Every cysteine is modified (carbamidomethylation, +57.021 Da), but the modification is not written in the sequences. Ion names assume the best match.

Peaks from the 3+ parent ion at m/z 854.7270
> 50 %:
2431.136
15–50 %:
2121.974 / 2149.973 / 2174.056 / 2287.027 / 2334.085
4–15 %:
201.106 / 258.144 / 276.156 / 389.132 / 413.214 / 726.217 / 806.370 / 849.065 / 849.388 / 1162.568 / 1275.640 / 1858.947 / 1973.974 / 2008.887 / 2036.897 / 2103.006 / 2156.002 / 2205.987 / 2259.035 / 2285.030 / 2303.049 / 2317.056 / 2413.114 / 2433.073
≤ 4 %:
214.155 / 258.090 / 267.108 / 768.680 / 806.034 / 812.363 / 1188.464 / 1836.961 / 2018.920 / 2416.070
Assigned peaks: -
Sequences that fit: unidentified
Measured neutral mass: 2561.159 Da

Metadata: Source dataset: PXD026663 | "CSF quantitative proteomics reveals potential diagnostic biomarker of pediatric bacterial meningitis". The sample was obtained from Homo sapiens. Experimental condition: material: cerebrospinal fluid. Enzyme: trypsin. Instrument for these spectra: Q Exactive. The peak lists were processed by MaxQuant, which moves fragments of known charge to their 1+ m/z.